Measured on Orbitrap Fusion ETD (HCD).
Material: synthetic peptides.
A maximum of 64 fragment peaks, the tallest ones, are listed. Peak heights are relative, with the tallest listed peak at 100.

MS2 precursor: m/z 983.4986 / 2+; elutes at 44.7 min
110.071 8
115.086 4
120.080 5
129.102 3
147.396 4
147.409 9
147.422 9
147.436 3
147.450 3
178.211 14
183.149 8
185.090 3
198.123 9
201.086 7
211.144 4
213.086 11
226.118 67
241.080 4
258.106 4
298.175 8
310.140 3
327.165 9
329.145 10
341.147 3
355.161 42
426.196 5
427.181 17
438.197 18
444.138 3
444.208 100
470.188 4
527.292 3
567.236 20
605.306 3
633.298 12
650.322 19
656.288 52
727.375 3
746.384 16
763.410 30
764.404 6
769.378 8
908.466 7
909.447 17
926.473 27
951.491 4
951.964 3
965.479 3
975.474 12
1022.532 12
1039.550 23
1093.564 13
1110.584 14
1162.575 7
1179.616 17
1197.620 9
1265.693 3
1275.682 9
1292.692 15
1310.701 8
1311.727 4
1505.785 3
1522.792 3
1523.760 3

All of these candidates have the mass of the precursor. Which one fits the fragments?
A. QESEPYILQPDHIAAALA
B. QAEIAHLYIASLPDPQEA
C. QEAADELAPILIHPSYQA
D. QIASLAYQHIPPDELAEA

B - QAEIAHLYIASLPDPQEA. Per candidate, the matched b and y ions number 1 for A, 13 for B, 2 for C and 1 for D.

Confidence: 99%
Fragment ions: imm(H) = 110.07, internal LP-CO = 183.15, internal PD-CO = 185.09, internal PQ-CO = 198.12, y2-H2O = 201.09, internal LP = 211.14, internal PD = 213.09, internal PQ = 226.12, internal QE = 258.11, internal SLP = 298.18, internal PDP = 310.14, b3 = 329.15, internal DPQ = 341.15, internal PQE = 355.16, y4-H2O = 426.20, y4-NH3 = 427.18, internal PDPQ = 438.20, y4 = 444.21, internal DPQE = 470.19, internal HLYI = 527.29, internal PDPQE = 567.24, b6-NH3 = 633.30, b6 = 650.32, y6 = 656.29, y13 2+ = 727.38, b7-NH3 = 746.38, b7 = 763.41, b7 isotope = 764.40, y7 = 769.38, b8-H2O = 908.47, b8-NH3 = 909.45, b8 = 926.47, b9-NH3 = 1022.53, b9 = 1039.55, b10-NH3 = 1093.56, b10 = 1110.58, b11-H2O = 1179.62, b11 = 1197.62, b12-H2O = 1292.69, b12 = 1310.70, b14-NH3 = 1505.79, b14 = 1522.79